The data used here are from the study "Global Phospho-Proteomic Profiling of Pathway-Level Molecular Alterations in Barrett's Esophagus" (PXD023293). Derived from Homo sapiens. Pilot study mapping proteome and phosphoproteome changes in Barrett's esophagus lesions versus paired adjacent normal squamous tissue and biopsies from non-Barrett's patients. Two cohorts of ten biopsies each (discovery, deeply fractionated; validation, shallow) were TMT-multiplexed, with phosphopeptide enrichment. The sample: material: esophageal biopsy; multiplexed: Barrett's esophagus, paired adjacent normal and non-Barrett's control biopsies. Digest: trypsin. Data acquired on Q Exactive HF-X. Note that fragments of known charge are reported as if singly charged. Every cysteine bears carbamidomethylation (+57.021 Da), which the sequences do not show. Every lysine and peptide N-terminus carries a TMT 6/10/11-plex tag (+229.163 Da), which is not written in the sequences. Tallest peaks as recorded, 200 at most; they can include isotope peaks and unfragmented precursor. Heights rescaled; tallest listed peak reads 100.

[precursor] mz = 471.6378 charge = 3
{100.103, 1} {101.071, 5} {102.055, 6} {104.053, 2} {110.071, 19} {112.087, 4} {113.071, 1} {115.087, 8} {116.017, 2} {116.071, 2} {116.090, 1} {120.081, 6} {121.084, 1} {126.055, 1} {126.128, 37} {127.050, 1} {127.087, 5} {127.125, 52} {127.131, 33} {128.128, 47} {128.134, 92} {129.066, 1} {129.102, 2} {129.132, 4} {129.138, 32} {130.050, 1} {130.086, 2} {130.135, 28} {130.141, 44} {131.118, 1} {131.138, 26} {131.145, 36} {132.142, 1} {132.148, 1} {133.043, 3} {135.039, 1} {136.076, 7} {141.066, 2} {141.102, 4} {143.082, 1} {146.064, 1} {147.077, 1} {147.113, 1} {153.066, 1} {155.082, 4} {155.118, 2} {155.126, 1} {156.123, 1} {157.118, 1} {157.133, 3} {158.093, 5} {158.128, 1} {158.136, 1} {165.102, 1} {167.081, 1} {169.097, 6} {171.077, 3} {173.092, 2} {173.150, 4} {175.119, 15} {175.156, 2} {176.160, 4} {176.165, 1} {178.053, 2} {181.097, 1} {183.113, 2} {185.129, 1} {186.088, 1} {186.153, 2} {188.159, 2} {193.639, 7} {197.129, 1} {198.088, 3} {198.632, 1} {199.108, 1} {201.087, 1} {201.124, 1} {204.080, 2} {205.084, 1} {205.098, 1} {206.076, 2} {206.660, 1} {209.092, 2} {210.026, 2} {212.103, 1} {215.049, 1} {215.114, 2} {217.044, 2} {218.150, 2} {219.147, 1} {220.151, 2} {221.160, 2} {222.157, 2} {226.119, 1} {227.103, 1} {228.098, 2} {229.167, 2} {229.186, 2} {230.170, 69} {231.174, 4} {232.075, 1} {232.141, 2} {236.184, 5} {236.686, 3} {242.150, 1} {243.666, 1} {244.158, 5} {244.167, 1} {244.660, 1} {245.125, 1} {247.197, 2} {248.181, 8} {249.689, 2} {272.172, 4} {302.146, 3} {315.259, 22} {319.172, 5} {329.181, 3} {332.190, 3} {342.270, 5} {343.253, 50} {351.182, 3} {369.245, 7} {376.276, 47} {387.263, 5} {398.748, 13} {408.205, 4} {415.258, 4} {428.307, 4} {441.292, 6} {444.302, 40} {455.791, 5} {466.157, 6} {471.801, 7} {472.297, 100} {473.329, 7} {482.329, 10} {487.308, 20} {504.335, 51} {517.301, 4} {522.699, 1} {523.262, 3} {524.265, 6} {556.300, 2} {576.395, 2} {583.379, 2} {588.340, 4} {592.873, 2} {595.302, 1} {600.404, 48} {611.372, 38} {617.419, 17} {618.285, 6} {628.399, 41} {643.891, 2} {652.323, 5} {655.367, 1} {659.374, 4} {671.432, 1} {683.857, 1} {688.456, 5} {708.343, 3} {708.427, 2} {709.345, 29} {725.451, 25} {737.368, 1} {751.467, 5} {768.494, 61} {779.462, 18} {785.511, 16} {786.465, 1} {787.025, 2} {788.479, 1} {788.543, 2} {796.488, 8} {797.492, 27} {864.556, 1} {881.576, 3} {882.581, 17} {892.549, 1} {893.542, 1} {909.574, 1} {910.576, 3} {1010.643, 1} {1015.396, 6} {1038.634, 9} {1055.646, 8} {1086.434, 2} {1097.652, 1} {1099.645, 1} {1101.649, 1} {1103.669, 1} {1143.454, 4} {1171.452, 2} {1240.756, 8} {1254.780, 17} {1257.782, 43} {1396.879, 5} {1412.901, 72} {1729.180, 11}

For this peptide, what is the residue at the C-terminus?
Lysine, written K.

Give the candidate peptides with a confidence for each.
RLEPAIQK (almost certain, 99%)

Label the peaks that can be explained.
- 376.28: y1
- 504.34: y2
- 617.42: y3
- 688.46: y4
- 785.51: y5
- 193.64: b1++
- 628.40: b3
- 725.45: b4
- 796.49: b5
- 398.75: b5++
- 909.57: b6
- 487.31: y2-NH3
- 244.16: y2-NH3++
- 671.43: y4-NH3
- 482.33: b2-NH3
- 611.37: b3-NH3
- 708.43: b4-NH3
- 779.46: b5-NH3
- 892.55: b6-NH3
- 600.40: a3
- 768.49: a5
- 881.58: a6
- 1412.90: precursor
- 101.07: Imm-Q
- 102.06: Imm-E
- 112.09: Imm-R-NH3
- 230.17: tag ion
- 126.13: reporter
- 127.13: reporter
- 127.13: reporter
- 128.13: reporter
- 128.13: reporter
- 129.13: reporter
- 129.14: reporter
- 130.14: reporter
- 130.14: reporter
- 131.14: reporter
- 131.15: reporter
- 132.14: reporter isotope
- 132.15: reporter isotope
- 231.17: tag ion isotope
- 244.66: y2-NH3++ isotope

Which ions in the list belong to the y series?
y1, y2, y3, y4 and y5.